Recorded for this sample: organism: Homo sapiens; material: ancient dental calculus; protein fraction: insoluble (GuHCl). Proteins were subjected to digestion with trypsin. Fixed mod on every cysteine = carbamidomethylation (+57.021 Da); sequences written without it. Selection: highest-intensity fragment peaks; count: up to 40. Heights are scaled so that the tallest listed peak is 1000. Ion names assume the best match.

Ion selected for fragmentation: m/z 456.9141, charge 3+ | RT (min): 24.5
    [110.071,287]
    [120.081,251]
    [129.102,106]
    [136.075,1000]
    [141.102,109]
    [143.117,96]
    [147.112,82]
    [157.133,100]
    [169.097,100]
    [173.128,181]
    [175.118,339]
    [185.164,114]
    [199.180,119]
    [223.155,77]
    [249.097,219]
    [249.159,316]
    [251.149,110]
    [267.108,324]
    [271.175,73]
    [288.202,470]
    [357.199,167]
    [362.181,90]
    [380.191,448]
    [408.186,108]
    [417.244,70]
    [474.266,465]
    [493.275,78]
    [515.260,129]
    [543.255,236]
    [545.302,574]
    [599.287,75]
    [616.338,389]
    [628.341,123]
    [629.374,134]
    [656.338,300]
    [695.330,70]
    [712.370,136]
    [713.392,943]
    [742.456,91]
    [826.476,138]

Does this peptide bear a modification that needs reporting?
None to report.

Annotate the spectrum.
mz,ion
136.075,Imm-Y
713.392,y7+
545.302,y5+
288.202,y2+
474.266,y4+
380.191,IEH internal
616.338,y6+
175.118,y1+
267.108,EH internal
249.159,a2+
656.338,b5+
110.071,Imm-H
543.255,b4+
249.097,EH-H2O internal
357.199,y7++
826.476,y8+
515.260,a4+
628.341,a5+
251.149,HL internal
141.102,PA-CO internal
169.097,PA internal
362.181,IEH-H2O internal
493.275,IEHL internal
223.155,HL-CO internal
271.175,y2-NH3+
417.244,y3+

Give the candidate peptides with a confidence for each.
YIEHLPAAGEIR (almost certain)

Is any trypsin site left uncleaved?
None present.

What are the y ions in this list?
y1, y2, y3, y4, y5, y6, y7 and y8.

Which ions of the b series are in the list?
b4 and b5.

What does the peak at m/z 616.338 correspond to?
m/z 616.338 corresponds to y6+, i.e. the last 6 residues (AAGEIR), charge 1+.